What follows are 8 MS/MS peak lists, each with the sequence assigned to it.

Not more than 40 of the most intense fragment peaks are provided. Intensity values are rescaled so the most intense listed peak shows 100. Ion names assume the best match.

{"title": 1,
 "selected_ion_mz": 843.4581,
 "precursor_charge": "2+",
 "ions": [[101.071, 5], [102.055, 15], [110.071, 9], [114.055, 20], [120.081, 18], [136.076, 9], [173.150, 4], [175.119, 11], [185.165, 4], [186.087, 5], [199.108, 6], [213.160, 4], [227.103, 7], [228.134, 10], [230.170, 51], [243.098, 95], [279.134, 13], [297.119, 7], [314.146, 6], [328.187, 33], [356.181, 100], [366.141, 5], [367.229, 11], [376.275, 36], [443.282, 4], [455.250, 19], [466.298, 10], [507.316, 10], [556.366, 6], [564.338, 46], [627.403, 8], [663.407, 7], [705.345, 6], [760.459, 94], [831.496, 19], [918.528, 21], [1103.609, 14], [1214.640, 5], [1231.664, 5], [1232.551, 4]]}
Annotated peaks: [(376.275, "y1+ +K[TMT6plex]"), (507.316, "y2+ +M"), (564.338, "y3+ +G"), (663.407, "y4+ +V"), (760.459, "y5+ +P"), (831.496, "y6+ +A"), (918.528, "y7+ +S"), (1103.609, "y9+ +GQ"), (1231.664, "y10+ +Q"), (114.055, "b1+ +[Acetyl]-A"), (243.098, "b2+ +E"), (356.181, "b3+ +L"), (455.250, "b4+ +V"), (1214.640, "y10-NH3+"), (328.187, "a3+"), (185.165, "int(LV-CO)"), (186.087, "int(QG)"), (213.160, "int(LV)"), (228.134, "int(VQ)"), (314.146, "int(QGQ)"), (101.071, "Imm-Q"), (102.055, "Imm-E"), (230.170, "tag ion")]
Possible peptides:
1) [Acetyl]-AELVQGQSAPVGMK[TMT6plex], 0.99
Modifications: acetylation on the N-terminus and a TMT 6/10/11-plex tag on K14 | Precursor mass error: -0.3 ppm | Residues whose order the peaks leave open: G6-Q7

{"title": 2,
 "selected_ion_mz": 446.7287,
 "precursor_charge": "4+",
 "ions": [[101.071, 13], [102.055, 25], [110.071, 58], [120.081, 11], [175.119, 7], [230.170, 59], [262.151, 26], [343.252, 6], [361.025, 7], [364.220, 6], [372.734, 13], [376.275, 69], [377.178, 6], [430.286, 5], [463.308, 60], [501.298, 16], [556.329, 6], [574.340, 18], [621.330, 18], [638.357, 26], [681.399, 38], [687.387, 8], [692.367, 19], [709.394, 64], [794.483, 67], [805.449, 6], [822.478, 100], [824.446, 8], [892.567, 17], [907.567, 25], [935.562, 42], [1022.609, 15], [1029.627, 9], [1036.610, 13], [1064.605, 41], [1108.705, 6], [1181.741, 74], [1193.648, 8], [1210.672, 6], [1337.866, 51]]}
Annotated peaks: [(175.119, "y1+ +R"), (262.151, "y2+ +S"), (377.178, "y3+ +D"), (343.252, "b1+ +[TMT6plex]-I"), (430.286, "b2+ +S"), (687.387, "b4+ +QE"), (824.446, "b5+ +H"), (101.071, "Imm-Q"), (102.055, "Imm-E"), (110.071, "Imm-H"), (120.081, "Imm-F"), (230.170, "tag ion")]
Possible peptides:
1) [TMT6plex]-ISQEHLADHFDSR, 0.90
Modifications: a TMT 6/10/11-plex tag on the N-terminus | Precursor mass error: +0.3 ppm | Residues whose order the peaks leave open: Q3-E4, L6-F10

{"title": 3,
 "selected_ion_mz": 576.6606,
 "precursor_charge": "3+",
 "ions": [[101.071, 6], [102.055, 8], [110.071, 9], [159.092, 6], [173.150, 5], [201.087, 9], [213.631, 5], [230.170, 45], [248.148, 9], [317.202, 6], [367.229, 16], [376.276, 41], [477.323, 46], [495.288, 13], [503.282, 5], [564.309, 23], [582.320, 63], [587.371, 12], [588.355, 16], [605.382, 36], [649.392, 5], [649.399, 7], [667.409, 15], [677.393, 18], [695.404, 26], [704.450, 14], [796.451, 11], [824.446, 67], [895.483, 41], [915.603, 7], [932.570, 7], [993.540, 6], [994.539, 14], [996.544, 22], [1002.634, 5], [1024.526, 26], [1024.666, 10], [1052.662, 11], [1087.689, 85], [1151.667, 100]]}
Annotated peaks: [(376.276, "y1+ +K[TMT6plex]"), (477.323, "y2+ +T"), (605.382, "y3+ +Q"), (704.450, "y4+ +V"), (367.229, "b1+ +[TMT6plex]-H"), (495.288, "b2+ +Q"), (248.148, "b2++"), (582.320, "b3+ +S"), (695.404, "b4+ +L"), (824.446, "b5+ +E"), (895.483, "b6+ +A"), (1024.526, "b7+ +E"), (587.371, "y3-H2O+"), (588.355, "y3-NH3+"), (564.309, "b3-H2O+"), (677.393, "b4-H2O+"), (667.409, "a4+"), (796.451, "a5+"), (201.087, "int(EA)"), (101.071, "Imm-Q"), (102.055, "Imm-E"), (110.071, "Imm-H"), (230.170, "tag ion")]
Possible peptides:
1) [TMT6plex]-HQSLEAEVQTK[TMT6plex], 0.99
Modifications: a TMT 6/10/11-plex tag on the N-terminus and a TMT 6/10/11-plex tag on K11 | Precursor mass error: -1.1 ppm | Residues whose order the peaks leave open: none

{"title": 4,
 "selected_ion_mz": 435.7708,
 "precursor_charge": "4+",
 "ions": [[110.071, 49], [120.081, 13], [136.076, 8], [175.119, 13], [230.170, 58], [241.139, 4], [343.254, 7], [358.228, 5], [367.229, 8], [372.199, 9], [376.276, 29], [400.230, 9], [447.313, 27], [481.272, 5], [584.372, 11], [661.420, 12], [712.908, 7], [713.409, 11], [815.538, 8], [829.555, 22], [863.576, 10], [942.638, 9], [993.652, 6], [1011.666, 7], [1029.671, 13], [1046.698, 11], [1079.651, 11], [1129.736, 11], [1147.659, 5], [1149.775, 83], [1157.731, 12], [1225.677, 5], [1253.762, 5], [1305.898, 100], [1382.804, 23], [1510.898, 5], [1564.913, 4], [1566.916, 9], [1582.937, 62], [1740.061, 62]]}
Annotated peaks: [(376.276, "y1+ +K[TMT6plex]"), (661.420, "y3+ +RE"), (343.254, "b1+ +[TMT6plex]-I"), (863.576, "b3+ +YK[TMT6plex]"), (1079.651, "b5+ +TD"), (1740.061, "p+"), (136.076, "Imm-Y"), (230.170, "tag ion")]
Possible peptides:
1) [TMT6plex]-IYK[TMT6plex]TDREK[TMT6plex], 0.90
Modifications: a TMT 6/10/11-plex tag on the N-terminus, a TMT 6/10/11-plex tag on K3 and a TMT 6/10/11-plex tag on K8 | Precursor mass error: -0.5 ppm | Residues whose order the peaks leave open: Y2-K3, T4-D5, R6-E7

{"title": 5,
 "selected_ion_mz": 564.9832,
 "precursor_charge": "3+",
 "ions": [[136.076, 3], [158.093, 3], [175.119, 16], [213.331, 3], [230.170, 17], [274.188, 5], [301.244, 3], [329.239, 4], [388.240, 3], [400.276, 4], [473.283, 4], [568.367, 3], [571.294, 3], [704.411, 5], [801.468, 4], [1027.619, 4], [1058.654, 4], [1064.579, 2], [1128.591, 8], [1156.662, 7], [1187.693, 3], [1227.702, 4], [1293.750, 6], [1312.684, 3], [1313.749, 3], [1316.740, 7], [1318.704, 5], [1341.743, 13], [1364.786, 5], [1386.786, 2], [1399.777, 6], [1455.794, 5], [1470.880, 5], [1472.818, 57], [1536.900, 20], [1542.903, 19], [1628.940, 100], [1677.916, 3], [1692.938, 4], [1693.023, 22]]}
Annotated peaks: [(175.119, "y1+ +R"), (473.283, "y4+ +ANI"), (1058.654, "y7+ +VK[TMT6plex]E"), (1187.693, "y8+ +E"), (1316.740, "y9+ +E"), (158.093, "y1-NH3+"), (571.294, "b3-CH4SO+"), (1027.619, "b5-CH4SO+"), (1156.662, "b6-CH4SO+"), (1227.702, "b7-CH4SO+"), (1341.743, "b8-CH4SO+"), (1692.938, "p+"), (230.170, "tag ion")]
Possible peptides:
1) [TMT6plex]-M[Oxidation]EEVK[TMT6plex]EANIR, 0.90
Modifications: a TMT 6/10/11-plex tag on the N-terminus, oxidation on M1 and a TMT 6/10/11-plex tag on K5 | Precursor mass error: -0.3 ppm | Residues whose order the peaks leave open: V4-E6, A7-I9

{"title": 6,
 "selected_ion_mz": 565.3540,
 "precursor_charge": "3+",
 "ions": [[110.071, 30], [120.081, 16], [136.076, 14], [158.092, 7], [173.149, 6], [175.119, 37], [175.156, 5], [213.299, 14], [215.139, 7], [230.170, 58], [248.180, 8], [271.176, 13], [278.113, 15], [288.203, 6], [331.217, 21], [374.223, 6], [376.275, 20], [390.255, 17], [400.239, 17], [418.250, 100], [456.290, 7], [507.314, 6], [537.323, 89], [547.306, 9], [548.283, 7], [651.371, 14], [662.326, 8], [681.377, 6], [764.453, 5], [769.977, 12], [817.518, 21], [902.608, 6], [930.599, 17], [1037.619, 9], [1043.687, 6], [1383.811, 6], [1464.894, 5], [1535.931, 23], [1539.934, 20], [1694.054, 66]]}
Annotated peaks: [(376.275, "y1+ +K[TMT6plex]"), (507.314, "y2+ +M"), (651.371, "y4+ +GS"), (764.453, "y5+ +I"), (331.217, "b1+ +[TMT6plex]-T"), (817.518, "b3+ +K[TMT6plex]E"), (930.599, "b4+ +L"), (1043.687, "b5+ +I"), (902.608, "a4+"), (1694.054, "p+"), (230.170, "tag ion")]
Possible peptides:
1) [TMT6plex]-TK[TMT6plex]ELIGSMK[TMT6plex], 0.99
Modifications: a TMT 6/10/11-plex tag on the N-terminus, a TMT 6/10/11-plex tag on K2 and a TMT 6/10/11-plex tag on K9 | Precursor mass error: -0.9 ppm | Residues whose order the peaks leave open: K2-E3, G6-S7

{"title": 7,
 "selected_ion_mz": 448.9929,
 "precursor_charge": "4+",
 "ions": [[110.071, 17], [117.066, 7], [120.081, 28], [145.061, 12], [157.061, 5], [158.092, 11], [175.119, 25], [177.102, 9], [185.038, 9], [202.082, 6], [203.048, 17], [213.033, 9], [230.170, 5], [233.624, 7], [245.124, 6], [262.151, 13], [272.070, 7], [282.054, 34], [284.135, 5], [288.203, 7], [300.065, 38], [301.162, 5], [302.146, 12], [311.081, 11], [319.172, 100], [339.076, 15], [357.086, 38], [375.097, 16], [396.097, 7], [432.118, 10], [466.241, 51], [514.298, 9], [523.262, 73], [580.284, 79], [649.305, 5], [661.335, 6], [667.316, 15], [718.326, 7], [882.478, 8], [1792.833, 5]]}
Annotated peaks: [(175.119, "y1+ +R"), (288.203, "y2+ +L"), (514.298, "y4+ +PE"), (882.478, "y7+ +PRD"), (661.335, "b5+"), (158.092, "y1-NH3+"), (110.071, "Imm-H"), (230.170, "tag ion")]
Possible peptides:
1) [TMT6plex]-ASESGHLPRDPELR, 0.90
Modifications: a TMT 6/10/11-plex tag on the N-terminus | Precursor mass error: -0.3 ppm | Residues whose order the peaks leave open: A1-G5, H6-L7, P8-D10, P11-E12

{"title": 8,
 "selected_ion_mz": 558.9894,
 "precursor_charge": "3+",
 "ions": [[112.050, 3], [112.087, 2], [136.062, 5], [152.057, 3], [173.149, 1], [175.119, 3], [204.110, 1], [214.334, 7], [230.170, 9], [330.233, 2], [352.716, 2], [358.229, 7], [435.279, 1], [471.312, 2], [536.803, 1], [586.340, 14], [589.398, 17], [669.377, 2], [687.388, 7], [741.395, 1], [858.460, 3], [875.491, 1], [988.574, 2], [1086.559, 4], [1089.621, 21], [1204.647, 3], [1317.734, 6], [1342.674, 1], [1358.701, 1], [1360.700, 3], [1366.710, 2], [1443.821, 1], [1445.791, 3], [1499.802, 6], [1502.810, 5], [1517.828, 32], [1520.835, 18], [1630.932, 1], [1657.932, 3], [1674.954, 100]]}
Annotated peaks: [(175.119, "y1+ +R"), (589.398, "y3+ +K[TMT6plex]G"), (352.716, "y4++ +D"), (875.491, "y6+ +GN"), (988.574, "y7+ +L"), (1089.621, "y8+ +T"), (1204.647, "y9+ +D"), (1317.734, "y10+ +L"), (358.229, "b1+ +[TMT6plex]-Q"), (471.312, "b2+ +L"), (586.340, "b3+ +D"), (687.388, "b4+ +T"), (1086.559, "b8+"), (1443.821, "b9+ +K[TMT6plex]"), (858.460, "y6-NH3+"), (536.803, "y8-NH3++"), (669.377, "b4-H2O+"), (330.233, "a1+"), (1674.954, "p+"), (112.087, "Imm-R-NH3"), (230.170, "tag ion")]
Possible peptides:
1) [TMT6plex]-QLDTLGNDK[TMT6plex]GR, 0.99
Modifications: a TMT 6/10/11-plex tag on the N-terminus and a TMT 6/10/11-plex tag on K9 | Precursor mass error: -0.2 ppm | Residues whose order the peaks leave open: G6-N7

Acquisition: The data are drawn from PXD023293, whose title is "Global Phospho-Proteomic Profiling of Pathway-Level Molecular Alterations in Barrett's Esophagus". The sample analysed here came from Homo sapiens. Enzyme: trypsin. Spectra were acquired on Q Exactive HF-X. Charge deconvolution was applied to those fragments whose charge was readable.